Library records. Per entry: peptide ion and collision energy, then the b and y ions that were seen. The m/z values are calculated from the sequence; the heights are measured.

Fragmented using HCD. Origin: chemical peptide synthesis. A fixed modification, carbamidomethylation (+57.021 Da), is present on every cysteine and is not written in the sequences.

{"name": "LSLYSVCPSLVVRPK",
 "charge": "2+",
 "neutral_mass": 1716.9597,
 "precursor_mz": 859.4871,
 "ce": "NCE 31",
 "mz_array": [147.113, 201.123, 244.166, 314.207, 400.267, 448.290, 477.271, 499.335, 528.305, 564.303, 577.839, 598.404, 621.355, 663.371, 702.887, 711.488, 759.429, 798.520, 802.945, 823.402, 895.572, 1055.603, 1154.671, 1241.703, 1404.767, 1474.809, 1517.851],
 "intensity_array": [10, 120, 80, 120, 100, 20, 50, 90, 140, 40, 20, 110, 70, 30, 140, 40, 80, 60, 60, 20, 1000, 850, 280, 490, 160, 30, 10],
 "label": ["y1", "b2", "y2", "b3", "y3", "y8++", "b4", "y4", "y9++", "b5", "y10++", "y5", "y11++", "b6", "y12++", "y6", "y13++", "y7", "y14++", "b7", "y8", "y9", "y10", "y11", "y12", "b13", "y13"]}

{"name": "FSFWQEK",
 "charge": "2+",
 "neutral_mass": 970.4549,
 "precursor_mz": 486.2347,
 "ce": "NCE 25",
 "mz_array": [147.113, 235.108, 276.155, 369.184, 382.176, 404.214, 412.701, 568.255, 590.293, 737.362, 824.394],
 "intensity_array": [40, 420, 50, 180, 20, 100, 10, 10, 400, 1000, 750],
 "label": ["y1", "b2", "y2", "y5++", "b3", "y3", "y6++", "b4", "y4", "y5", "y6"]}

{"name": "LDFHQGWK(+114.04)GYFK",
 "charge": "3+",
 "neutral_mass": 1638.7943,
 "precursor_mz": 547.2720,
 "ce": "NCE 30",
 "mz_array": [147.113, 229.118, 294.181, 321.156, 378.706, 442.706, 457.245, 471.745, 500.256, 513.246, 514.266, 563.775, 564.285, 632.815, 641.304, 673.817, 698.326, 706.349, 747.352, 756.404, 763.862, 884.405, 942.483, 999.505, 1127.563, 1264.622],
 "intensity_array": [170, 170, 210, 10, 50, 10, 50, 20, 20, 50, 400, 30, 50, 400, 50, 10, 120, 450, 20, 170, 1000, 70, 60, 210, 140, 10],
 "label": ["y1", "b2", "y2", "b5++", "y5++", "b7++", "y3", "y6++", "y7++", "b4", "y4", "b8++", "y8++", "y9++", "b5", "b10++", "b6", "y10++", "b11++", "y5", "y11++", "b7", "y6", "y7", "y8", "y9"]}

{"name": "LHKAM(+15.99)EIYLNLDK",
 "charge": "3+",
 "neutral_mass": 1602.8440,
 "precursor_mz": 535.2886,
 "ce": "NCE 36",
 "mz_array": [147.113, 251.150, 262.140, 299.163, 363.684, 375.224, 379.245, 383.211, 420.226, 450.282, 489.267, 501.758, 504.274, 558.299, 597.318, 602.351, 615.321, 677.358, 726.360, 745.887, 765.414, 839.444, 878.498, 1002.508, 1007.541, 1154.576, 1225.613],
 "intensity_array": [530, 650, 730, 10, 220, 430, 70, 40, 160, 110, 660, 120, 100, 20, 70, 650, 20, 100, 310, 80, 1000, 100, 120, 70, 50, 20, 30],
 "label": ["y1", "b2", "y2", "b5++", "b6++", "y3", "b3", "y6++", "b7++", "b4", "y4", "b8++", "y8++", "b9++", "b5", "y5", "b10++", "y11++", "b6", "y12++", "y6", "b7", "y7", "b8", "y8", "y9", "y10"]}

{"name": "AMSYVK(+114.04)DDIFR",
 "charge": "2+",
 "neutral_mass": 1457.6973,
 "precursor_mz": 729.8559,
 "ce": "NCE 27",
 "mz_array": [175.119, 203.085, 290.117, 322.187, 435.271, 453.180, 454.235, 503.769, 550.298, 552.249, 585.301, 628.817, 665.325, 694.337, 907.463, 1006.532, 1169.595, 1256.627],
 "intensity_array": [110, 310, 230, 150, 130, 70, 110, 190, 160, 60, 380, 600, 440, 160, 1000, 670, 280, 580],
 "label": ["y1", "b2", "b3", "y2", "y3", "b4", "y6++", "y7++", "y4", "b5", "y8++", "y9++", "y5", "y10++", "y6", "y7", "y8", "y9"]}